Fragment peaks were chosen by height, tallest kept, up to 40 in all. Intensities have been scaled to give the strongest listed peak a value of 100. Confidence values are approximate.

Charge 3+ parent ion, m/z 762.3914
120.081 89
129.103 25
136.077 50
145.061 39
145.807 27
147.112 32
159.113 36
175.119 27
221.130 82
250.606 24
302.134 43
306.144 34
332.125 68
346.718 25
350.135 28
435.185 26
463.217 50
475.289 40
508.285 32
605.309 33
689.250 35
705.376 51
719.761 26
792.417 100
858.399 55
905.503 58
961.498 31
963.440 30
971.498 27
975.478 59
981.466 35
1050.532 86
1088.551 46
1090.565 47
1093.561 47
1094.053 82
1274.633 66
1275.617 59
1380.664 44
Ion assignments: y1-18 129.103; y1 147.112; a2 159.113; b3 302.134; y4 475.289; y6 705.376; y7 792.417; y8 905.503; b9-18 963.440; b9 981.466; y10 1090.565; y20^2 1093.561; y20^2 13C 1094.053; b13 1380.664
Assignment: VSDLNSLHDLTGQLSTELQSK
ID confidence: 0.90
Modified residues: none; Chemical formula: C96H161N27O37; Intensity explained: 37%; Cleavages seen: 9 of 20; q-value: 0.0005; Source protein: Cell wall mannoprotein 1 (AO090023000804, Q2UGK8); Protein positions: 179-199; Organism: Aspergillus oryzae; Measured neutral mass: 2284.152 Da; Stretches of unproven order: S2-D3, L4-D9, L10-T11, G12-Q13, T16-E17, L18-S20

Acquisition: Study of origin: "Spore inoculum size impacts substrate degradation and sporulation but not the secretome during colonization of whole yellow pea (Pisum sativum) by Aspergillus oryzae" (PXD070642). The study's record names Lathyrus oleraceus and Aspergillus oryzae RIB40. Experimental condition: material: aqueous extract of colonized pea; time: 7 days; medium: whole yellow pea (solid-state fermentation). Proteins were proteolysed with trypsin. MS/MS acquired on Orbitrap Exploris 480.